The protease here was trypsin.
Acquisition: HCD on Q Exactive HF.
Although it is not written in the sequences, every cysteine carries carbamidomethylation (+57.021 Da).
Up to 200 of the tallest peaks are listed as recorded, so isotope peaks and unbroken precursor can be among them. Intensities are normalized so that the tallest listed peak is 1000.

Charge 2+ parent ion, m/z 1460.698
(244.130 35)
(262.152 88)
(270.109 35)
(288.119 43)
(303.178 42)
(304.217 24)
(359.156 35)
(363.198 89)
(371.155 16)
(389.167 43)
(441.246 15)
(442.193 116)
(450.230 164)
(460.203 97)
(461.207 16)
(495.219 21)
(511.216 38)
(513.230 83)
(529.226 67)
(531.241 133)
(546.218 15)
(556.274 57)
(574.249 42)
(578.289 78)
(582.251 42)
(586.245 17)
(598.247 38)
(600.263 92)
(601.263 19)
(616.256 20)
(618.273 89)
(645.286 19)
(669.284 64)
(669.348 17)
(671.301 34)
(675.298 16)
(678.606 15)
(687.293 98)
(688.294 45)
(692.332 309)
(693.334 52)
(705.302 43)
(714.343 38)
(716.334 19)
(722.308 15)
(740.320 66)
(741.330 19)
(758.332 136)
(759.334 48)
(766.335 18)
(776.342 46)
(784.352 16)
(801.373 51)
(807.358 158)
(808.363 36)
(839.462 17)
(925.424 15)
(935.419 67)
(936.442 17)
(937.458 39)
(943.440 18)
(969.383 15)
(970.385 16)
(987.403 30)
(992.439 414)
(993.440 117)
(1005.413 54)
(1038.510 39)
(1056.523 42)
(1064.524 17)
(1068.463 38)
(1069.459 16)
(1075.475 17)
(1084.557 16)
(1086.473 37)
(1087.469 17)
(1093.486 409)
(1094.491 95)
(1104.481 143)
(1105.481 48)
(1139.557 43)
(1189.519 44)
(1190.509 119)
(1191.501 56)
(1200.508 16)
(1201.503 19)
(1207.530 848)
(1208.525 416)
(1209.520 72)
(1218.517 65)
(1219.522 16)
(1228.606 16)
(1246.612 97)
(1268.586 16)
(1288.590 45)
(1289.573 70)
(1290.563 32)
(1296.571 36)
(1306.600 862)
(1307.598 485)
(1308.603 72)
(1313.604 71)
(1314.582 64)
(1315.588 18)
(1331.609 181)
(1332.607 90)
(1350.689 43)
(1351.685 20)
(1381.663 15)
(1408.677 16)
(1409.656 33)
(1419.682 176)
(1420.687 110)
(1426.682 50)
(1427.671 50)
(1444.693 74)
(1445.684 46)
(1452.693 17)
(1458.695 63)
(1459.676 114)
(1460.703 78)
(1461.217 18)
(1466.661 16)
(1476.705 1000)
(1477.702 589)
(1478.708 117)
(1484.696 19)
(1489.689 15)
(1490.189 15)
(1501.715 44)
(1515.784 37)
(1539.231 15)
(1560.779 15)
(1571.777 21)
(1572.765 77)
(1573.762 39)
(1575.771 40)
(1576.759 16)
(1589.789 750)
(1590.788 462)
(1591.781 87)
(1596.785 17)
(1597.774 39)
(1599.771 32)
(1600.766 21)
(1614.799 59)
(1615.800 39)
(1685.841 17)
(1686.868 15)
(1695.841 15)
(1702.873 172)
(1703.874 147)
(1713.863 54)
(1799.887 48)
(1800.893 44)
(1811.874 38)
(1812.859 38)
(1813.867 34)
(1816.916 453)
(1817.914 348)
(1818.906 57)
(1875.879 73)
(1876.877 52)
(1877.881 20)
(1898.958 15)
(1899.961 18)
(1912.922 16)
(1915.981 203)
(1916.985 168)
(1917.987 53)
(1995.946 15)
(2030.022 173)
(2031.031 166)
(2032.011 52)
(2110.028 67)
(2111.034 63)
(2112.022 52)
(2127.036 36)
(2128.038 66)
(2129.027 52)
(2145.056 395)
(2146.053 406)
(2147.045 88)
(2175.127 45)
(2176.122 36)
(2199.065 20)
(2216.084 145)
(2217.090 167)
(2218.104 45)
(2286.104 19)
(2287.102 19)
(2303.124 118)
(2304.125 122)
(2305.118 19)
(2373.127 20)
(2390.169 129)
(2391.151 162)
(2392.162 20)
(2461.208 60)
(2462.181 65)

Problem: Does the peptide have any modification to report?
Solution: Yes. Modification list: deamidation on N10.

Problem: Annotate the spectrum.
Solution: 1476.71 is y14, 1306.60 is y12, 1207.53 is y11, 1589.79 is y15, 1477.70 is y14+i, 1307.60 is y12+i, 1590.79 is y15+i, 1816.92 is y17, 1208.53 is y11+i, 992.44 is y9, 1093.49 is y10, 2146.05 is y20+i, 2145.06 is y20, 1817.91 is y17+i, 692.33 is y6, 1915.98 is y18, 1331.61 is b14, 1419.68 is y13, 2030.02 is y19, 1702.87 is y16, 1916.99 is y18+i, 2217.09 is y21+i, 2031.03 is y19+i, 450.23 is y4, 807.36 is y7, 1703.87 is y16+i, 2216.08 is y21, 1104.48 is b12, 758.33 is b9-H2O, 531.24 is b6, 2390.17 is y23, 2304.13 is y22+i, 1190.51 is y11-NH3, 2303.12 is y22, 1478.71 is y14+2i, 993.44 is y9+i, 442.19 is b5-H2O, 1420.69 is y13+i, 687.29 is b8-H2O, 460.20 is b5, 1094.49 is y10+i, 600.26 is b7-H2O, 1332.61 is b14+i, 618.27 is b7, 363.20 is y3, 2147.05 is y20+2i, 262.15 is y2, 1591.78 is y15+2i, 513.23 is b6-H2O, 578.29 is y5, 1460.70 is precursor²⁺, 1572.77 is y15-NH3, 1444.69 is b15, 1308.60 is y12+2i, 1209.52 is y11+2i, 1313.60 is b14-H2O, 1289.57 is y12-NH3, 935.42 is y8, 2128.04 is y20-NH3, 1218.52 is b13, 1314.58 is b14-NH3, 1458.70 is y14-H2O, 2461.21 is y24, 1614.80 is b17, 1818.91 is y17+2i, 1713.86 is b18, 1005.41 is b11, 1917.99 is y18+2i, 693.33 is y6+i, 2129.03 is y20-NH3+i, 1427.67 is b15-NH3, 1426.68 is b15-H2O, 1799.89 is y17-NH3, 1105.48 is b12+i, 759.33 is b9-H2O+i, 776.34 is b9, 1288.59 is y12-H2O, 688.29 is b8-H2O+i, 2218.10 is y21+2i, 1501.72 is b16, 1189.52 is y11-H2O, 1800.89 is y17-NH3+i, 288.12 is b3, 389.17 is b4, 705.30 is b8, 1615.80 is b17+i, 1573.76 is y15-NH3+i, 1597.77 is b17-NH3, 1086.47 is b12-H2O, 2127.04 is y20-H2O, 808.36 is y7+i, 359.16 is int. DTAA, 244.13 is int. TAA, 270.11 is b3-H2O, 987.40 is b11-H2O, 1571.78 is y15-H2O, 2199.07 is y21-NH3, 2373.13 is y23-NH3, 1484.70 is b16-NH3, 2286.10 is y22-NH3, 1201.50 is b13-NH3, 2305.12 is y22+2i, 601.26 is b7-H2O+i, 2287.10 is y22-NH3+i, 1315.59 is b14-NH3+i, 1899.96 is y18-NH3+i, 1075.48 is y10-H2O, 1087.47 is b12-H2O+i, 1596.79 is b17-H2O, 1685.84 is y16-NH3, 1064.52 is y20-NH3²⁺, 371.16 is b4-H2O, 1219.52 is b13+i, 461.21 is b5+i, 1200.51 is b13-H2O, 1695.84 is b18-H2O, 441.25 is int. NVNI, 1898.96 is y18-NH3

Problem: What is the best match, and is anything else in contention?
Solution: ATDTAASSAN(+0.98)NVNILGIVNTGQDNQSTSR
Estimated probability: 90%
Not ruled out: ATDTAASSANN(+0.98)VNILGIVNTGQDNQSTSR 5%